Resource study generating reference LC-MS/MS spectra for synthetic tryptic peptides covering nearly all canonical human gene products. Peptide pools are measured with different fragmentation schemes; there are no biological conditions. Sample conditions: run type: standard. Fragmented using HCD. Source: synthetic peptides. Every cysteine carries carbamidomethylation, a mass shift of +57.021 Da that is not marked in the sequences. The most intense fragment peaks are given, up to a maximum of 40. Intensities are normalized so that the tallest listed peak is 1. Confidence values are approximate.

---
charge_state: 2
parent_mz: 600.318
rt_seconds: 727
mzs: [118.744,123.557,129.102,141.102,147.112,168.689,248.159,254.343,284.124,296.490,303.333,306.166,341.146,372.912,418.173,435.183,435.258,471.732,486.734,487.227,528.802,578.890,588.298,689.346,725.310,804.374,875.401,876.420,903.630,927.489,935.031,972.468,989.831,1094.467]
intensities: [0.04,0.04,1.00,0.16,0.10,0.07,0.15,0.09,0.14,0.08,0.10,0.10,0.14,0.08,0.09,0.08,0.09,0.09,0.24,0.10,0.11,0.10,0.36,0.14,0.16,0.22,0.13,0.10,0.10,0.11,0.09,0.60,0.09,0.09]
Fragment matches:
129.102: y1-H2O
147.112: y1
248.159: y2
284.124: PAD internal
341.146: PQD internal
486.734: y9^2
588.298: y5
689.346: y6
804.374: y7
875.401: y8
972.468: y9
ID: KVPADTPQDTK
Confidence in the match: firm
Modified residues: none; Calculated mass: 1198.6194 Da; Cleavages seen: 7 of 10; Observed mass: 1198.621 Da